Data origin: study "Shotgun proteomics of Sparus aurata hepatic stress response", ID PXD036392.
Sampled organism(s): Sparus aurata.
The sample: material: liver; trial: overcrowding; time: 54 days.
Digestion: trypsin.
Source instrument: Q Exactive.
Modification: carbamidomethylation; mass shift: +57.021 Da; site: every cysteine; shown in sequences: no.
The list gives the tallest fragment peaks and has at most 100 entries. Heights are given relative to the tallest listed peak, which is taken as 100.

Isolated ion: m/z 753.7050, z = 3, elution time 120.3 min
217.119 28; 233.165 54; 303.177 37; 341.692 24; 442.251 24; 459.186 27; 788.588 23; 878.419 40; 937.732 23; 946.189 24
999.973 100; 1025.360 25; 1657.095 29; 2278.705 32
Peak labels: 233.165: a2, 303.177: y2, 878.419: y14++, 999.973: y17++
First choice: FISGVVEGFYGRPWTMEQR
Posterior probability: 60%
Close rivals: none of these (prob. 40%)
Observed mass: 2258.093 Da